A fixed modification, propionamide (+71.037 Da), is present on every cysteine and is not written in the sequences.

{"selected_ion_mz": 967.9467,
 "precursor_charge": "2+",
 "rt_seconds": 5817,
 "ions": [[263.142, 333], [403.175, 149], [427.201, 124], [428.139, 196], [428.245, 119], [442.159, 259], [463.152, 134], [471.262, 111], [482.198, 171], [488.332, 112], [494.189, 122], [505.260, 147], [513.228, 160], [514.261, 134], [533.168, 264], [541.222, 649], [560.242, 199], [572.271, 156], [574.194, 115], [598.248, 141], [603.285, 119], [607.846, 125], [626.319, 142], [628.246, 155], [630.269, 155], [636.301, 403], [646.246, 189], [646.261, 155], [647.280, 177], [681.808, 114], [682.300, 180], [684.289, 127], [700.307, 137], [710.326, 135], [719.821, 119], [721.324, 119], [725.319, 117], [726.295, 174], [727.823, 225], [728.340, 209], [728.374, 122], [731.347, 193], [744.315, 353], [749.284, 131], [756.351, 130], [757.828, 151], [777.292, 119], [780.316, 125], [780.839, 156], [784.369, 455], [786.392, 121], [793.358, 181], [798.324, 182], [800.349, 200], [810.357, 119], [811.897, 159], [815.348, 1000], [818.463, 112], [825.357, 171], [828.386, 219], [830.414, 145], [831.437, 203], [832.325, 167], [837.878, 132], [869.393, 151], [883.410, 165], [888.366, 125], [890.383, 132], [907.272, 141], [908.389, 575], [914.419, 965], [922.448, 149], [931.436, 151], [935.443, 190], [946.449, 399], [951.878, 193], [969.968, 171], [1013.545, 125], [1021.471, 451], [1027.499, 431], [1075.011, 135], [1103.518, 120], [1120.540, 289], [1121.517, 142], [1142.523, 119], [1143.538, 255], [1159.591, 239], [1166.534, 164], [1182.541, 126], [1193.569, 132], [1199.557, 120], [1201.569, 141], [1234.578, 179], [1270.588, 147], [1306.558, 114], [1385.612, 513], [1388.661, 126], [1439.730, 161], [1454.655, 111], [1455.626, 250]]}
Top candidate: AEGSDVANAVLDGADCIML [confident, 99%]
Modifications: only the fixed ones | Molecular formula: C79H131N21O31S2 | Mass error: +1.4 ppm | Bond coverage: 10 of 18 | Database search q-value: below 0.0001 | Source protein: Pyruvate kinase PKM (PKM, P14618) | Protein positions: 343-361 | Measured neutral mass: 1933.879 Da | Stretches of unproven order: A1-A7, C16-I17, M18-L19
Peak assignments: y2 263.142, b5-H2O 442.159, b6-H2O 541.222, b7 630.269, y5-H2O 647.280, b8-H2O 726.295, b8 744.315, y7 793.358, b9-NH3 798.324, b9 815.348, y8-H2O 890.383, y8 908.389, b10 914.419, y9 1021.471, b11 1027.499, y10 1120.540, b12 1142.523, b13-NH3 1182.541, b13 1199.557, b14 1270.588, b15 1385.612

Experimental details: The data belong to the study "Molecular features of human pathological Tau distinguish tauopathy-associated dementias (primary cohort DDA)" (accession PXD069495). Taxonomy: Homo sapiens. Experimental condition: material: cerebral cortex; clinical group: chronic traumatic encephalopathy; extract: sarkosyl-insoluble fraction. Proteolysis was carried out with trypsin. Acquisition was done on timsTOF Pro.